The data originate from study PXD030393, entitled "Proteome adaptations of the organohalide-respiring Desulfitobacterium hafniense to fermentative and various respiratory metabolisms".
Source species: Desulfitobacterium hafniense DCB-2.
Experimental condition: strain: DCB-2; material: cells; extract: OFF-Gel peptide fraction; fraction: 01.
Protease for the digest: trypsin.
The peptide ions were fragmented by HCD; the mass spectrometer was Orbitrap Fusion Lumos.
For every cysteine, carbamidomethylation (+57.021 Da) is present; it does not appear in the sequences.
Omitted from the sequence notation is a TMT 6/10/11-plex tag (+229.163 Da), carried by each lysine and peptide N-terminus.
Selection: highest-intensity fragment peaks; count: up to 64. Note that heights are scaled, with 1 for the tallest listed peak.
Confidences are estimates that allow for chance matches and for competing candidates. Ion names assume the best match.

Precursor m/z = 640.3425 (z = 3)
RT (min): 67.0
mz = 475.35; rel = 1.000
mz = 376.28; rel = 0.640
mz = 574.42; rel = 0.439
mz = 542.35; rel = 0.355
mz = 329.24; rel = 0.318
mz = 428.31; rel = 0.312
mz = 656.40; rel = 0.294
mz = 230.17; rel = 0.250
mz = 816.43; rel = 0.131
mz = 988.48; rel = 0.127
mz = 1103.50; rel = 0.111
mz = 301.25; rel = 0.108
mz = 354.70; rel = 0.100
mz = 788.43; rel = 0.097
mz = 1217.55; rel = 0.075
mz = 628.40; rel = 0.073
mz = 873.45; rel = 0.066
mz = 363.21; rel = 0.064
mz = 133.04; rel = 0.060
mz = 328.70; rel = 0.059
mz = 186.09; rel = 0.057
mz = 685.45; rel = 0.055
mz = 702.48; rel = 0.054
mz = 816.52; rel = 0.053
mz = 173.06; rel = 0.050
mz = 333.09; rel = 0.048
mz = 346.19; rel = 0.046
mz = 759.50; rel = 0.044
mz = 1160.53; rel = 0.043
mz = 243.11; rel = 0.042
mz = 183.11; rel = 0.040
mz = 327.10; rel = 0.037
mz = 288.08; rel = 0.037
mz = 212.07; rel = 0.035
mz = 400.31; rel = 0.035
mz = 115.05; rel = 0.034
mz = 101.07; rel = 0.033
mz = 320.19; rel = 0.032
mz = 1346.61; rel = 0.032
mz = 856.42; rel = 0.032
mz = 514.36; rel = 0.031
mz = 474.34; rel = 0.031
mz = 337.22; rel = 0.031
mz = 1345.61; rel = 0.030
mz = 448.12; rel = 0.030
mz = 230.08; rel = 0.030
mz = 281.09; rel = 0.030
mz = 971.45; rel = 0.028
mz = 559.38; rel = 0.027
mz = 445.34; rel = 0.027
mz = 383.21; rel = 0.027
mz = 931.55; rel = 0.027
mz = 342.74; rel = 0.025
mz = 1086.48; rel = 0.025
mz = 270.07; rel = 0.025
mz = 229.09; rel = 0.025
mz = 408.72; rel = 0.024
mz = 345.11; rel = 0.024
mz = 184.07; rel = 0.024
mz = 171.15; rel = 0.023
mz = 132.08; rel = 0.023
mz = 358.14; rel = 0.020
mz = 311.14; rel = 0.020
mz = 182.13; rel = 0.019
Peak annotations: 475.35 y2, 376.28 y1, 574.42 y3, 542.35 b3, 329.24 b1, 428.31 b2, 656.40 b4, 230.17 whole tag, 816.43 b5, 988.48 b7, 1103.50 b8, 301.25 a1, 788.43 a5, 1217.55 b10, 628.40 a4, 873.45 b6, 133.04 immonium C(cam), 186.09 int GQ, 685.45 y4-NH3, 702.48 y4, 816.52 y6, 173.06 int GD, 333.09 int CGD, 759.50 y5, 1160.53 b9, 243.11 int GGQ, 288.08 int GDD, 400.31 a2, 115.05 int GG, 101.07 immonium Q, 1346.61 b11 iso1, 856.42 b6-NH3, 514.36 a3, 1345.61 b11, 448.12 int CGDD, 230.08 int DGG, 971.45 b7-NH3, 931.55 y7, 1086.48 b8-NH3, 229.09 int NN, 345.11 int GDDG, 358.14 int DGGQ
Peptide candidates:
1) VVNNCGDDGGQVVK [almost certain, 99%]
Calculated mass: 1917.9984 Da
Share of listed intensity explained: 87%
From protein: Histidine triad (HIT) protein (Dhaf_4293, B8FUM8)
Position in protein: 84-97
Taxon: Desulfitobacterium hafniense
Neutral mass: 1918.006 Da